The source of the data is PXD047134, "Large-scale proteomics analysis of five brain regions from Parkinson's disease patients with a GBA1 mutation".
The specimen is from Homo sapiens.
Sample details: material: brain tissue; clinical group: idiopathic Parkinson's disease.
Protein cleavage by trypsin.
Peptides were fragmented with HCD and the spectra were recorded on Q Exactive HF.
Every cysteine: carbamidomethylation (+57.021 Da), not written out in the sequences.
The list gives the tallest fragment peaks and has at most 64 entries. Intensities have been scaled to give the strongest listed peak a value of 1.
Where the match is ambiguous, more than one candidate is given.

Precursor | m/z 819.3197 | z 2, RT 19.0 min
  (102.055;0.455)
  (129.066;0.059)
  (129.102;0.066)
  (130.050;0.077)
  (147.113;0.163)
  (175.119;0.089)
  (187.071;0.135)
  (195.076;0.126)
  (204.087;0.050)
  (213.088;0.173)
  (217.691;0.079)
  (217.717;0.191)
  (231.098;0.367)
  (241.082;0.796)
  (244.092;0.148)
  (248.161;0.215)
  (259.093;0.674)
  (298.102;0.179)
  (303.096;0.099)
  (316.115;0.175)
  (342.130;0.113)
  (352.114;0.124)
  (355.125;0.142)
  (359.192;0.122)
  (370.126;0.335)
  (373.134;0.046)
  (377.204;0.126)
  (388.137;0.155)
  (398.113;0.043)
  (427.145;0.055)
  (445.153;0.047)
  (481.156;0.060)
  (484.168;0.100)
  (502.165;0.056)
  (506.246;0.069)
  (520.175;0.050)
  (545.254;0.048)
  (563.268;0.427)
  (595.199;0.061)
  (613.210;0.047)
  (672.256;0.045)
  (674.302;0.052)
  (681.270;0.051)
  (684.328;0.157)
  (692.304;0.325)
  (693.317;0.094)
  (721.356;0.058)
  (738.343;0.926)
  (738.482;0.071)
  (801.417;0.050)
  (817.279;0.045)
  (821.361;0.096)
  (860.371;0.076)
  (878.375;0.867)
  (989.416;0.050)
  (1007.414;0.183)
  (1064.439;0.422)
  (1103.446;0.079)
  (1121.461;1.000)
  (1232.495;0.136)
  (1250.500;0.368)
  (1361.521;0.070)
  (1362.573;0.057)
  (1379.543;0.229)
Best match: EEEEGGEGEEGEETK - 99%
Chemical formula: C63H96N16O35
Calculated mass: 1636.6224 Da
Precursor mass error: +1.5 ppm
Matched intensity: 72%
Backbone bonds with an ion: 13 of 14
Taxon: Homo sapiens
Residues whose order the peaks leave open: none
Matched peaks: a1 = 102.055 | y1-H2O = 129.102 | y1 = 147.113 | int(EG) = 187.071 | a2 = 231.098 | b2-H2O = 241.082 | int(EGG) = 244.092 | y2 = 248.161 | b2 = 259.093 | int(EEG-H2O) = 298.102 | int(EEG) = 316.115 | y3-H2O = 359.192 | b3-H2O = 370.126 | int(EEGG) = 373.134 | y3 = 377.204 | b3 = 388.137 | y4 = 506.246 | y5-H2O = 545.254 | y5 = 563.268 | b6-H2O = 613.210 | y6-H2O = 674.302 | y13-H2O++ = 681.270 | y6 = 692.304 | b8 = 817.279 | y7 = 821.361 | y8-H2O = 860.371 | y8 = 878.375 | y9-H2O = 989.416 | y9 = 1007.414 | y10 = 1064.439 | y11-H2O = 1103.446 | y11 = 1121.461 | y12-H2O = 1232.495 | y12 = 1250.500 | y13 = 1379.543